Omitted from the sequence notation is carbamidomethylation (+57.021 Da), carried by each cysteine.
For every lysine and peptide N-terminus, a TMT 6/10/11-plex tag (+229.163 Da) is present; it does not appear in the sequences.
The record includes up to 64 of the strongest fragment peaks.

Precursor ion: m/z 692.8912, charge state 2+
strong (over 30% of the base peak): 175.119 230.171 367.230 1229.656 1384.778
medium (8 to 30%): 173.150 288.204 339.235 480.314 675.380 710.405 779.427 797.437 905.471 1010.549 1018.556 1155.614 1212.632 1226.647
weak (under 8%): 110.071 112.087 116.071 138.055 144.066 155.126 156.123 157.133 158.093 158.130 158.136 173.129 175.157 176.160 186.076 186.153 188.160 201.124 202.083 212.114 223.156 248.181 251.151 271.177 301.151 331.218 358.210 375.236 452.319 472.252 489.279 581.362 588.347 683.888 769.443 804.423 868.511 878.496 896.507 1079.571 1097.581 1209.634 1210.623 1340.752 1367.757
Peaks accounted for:
m/z 175.119: y1
m/z 288.204: y2
m/z 375.236: y3
m/z 489.279: y4
m/z 588.347: y5
m/z 675.380: y6
m/z 804.423: y7
m/z 905.471: y8
m/z 1018.556: y9
m/z 367.230: b1
m/z 480.314: b2
m/z 581.362: b3
m/z 710.405: b4
m/z 797.437: b5
m/z 896.507: b6
m/z 1010.549: b7
m/z 1097.581: b8
m/z 158.093: y1-NH3
m/z 271.177: y2-NH3
m/z 358.210: y3-NH3
m/z 472.252: y4-NH3
m/z 779.427: b5-H2O
m/z 878.496: b6-H2O
m/z 1079.571: b8-H2O
m/z 339.235: a1
m/z 452.319: a2
m/z 769.443: a5
m/z 868.511: a6
m/z 683.888: precursor-H2O++
m/z 1384.778: precursor
m/z 173.129: int. SI-CO
m/z 201.124: int. SI
m/z 202.083: int. NS
m/z 301.151: int. SVN
m/z 110.071: immonium H
m/z 112.087: immonium R-NH3
m/z 230.171: intact tag
Peptide matches:
* HITESVNSIR [99%]
Chemical formula: C56[13C]4H102N17[15N]O19; Monoisotopic mass: 1383.7673 Da; Precursor mass error: +0.4 ppm; Explained intensity: 73%; Cleavages seen: 9 of 9; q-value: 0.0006; Protein: 1-phosphatidylinositol 4,5-bisphosphate phosphodiesterase beta-3 (PLCB3, Q01970); Precursor neutral mass: 1383.768 Da; Stretches of unproven order: none

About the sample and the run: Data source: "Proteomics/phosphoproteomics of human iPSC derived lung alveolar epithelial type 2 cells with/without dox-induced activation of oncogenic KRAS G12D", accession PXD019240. Sample source (organism): Homo sapiens. Sample conditions: strain: iPSC line with NKX2-1 GFP and SFTPC tdTomato reporters; material: iPSC-derived alveolar epithelial type 2 cells; genotype: doxycycline-inducible KRAS G12D in AAVS1; extract: whole proteome; tmt mix: doxycycline vs vehicle. Enzyme used for proteolysis: trypsin. The peptides were measured on Q Exactive HF-X. Where isotope peaks gave a fragment's charge, it was converted to its singly charged m/z.